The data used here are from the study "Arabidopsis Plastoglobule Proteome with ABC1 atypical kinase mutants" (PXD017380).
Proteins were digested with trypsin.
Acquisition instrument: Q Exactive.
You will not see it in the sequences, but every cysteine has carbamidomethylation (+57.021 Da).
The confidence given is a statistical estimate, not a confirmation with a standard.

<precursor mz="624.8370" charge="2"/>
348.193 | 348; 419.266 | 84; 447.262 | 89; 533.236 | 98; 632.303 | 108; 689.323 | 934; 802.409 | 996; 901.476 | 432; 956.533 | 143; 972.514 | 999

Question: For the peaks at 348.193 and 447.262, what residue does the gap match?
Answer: Taking the difference yields 99.069, in agreement with valine (V), residue mass 99.068.

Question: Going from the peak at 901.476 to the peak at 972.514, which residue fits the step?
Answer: The gap is 71.038, which matches alanine (A), residue mass 71.037.

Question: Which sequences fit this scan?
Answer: YLAVLGVENDR (high)

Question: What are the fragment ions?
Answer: 972.514 is y9, 802.409 is y7, 689.323 is y6, 901.476 is y8, 348.193 is b3, 632.303 is y5, 533.236 is y4, 447.262 is b4, 419.266 is a4

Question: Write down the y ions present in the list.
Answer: y4, y5, y6, y7, y8 and y9.

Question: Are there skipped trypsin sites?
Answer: Zero missed sites.